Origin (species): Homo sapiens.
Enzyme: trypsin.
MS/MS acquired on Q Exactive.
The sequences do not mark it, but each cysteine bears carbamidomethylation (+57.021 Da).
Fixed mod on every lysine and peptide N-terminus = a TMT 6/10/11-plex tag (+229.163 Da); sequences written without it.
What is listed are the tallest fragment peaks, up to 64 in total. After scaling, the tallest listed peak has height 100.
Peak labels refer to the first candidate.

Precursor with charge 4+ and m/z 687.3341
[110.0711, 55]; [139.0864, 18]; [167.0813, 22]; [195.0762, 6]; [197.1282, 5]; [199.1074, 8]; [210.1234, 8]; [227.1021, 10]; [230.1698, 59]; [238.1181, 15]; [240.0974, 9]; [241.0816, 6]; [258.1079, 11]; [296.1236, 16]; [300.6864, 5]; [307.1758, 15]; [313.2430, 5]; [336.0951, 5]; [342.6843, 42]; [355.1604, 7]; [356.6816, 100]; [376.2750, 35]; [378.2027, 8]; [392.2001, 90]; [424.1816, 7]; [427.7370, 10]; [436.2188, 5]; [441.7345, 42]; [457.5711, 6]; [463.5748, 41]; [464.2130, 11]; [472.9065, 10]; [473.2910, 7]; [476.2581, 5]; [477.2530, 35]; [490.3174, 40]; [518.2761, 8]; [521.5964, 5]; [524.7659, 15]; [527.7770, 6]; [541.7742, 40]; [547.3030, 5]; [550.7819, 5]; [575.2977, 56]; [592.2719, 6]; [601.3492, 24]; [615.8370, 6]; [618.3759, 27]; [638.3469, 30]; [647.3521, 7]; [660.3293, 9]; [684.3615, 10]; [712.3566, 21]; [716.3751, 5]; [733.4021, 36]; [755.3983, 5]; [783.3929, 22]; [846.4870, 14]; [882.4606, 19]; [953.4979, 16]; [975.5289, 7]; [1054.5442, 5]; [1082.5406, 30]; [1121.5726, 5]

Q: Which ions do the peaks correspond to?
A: {"376.2750": "y1+ +K", "490.3174": "y2+ +N", "618.3759": "y3+ +Q", "733.4021": "y4+ +D", "846.4870": "y5+ +L", "975.5289": "y6+ +E", "518.2761": "b4+", "575.2977": "b5+ +G", "712.3566": "b6+ +H", "356.6816": "b6++", "783.3929": "b7+ +A", "392.2001": "b7++", "882.4606": "b8+ +V", "441.7345": "b8++", "953.4979": "b9+ +A", "477.2530": "b9++", "1082.5406": "b10+ +E", "541.7742": "b10++", "473.2910": "y2-NH3+", "601.3492": "y3-NH3+", "716.3751": "y4-NH3+", "660.3293": "b13-H3PO4++", "547.3030": "a5+", "684.3615": "a6+", "755.3983": "a7+", "1054.5442": "a10+", "199.1074": "int EP-CO", "227.1021": "int EP", "240.0974": "int EQ-H2O", "258.1079": "int EQ", "336.0951": "int PAS[+79.9663]", "355.1604": "int PEQ", "110.0711": "H immonium", "230.1698": "cleaved tag"}

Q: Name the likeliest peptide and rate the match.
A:
1. SGGSGHAVAEPAS[+79.9663]PEQELDQNK 99%

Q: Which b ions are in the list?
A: b4, b5, b6, b7, b8, b9 and b10.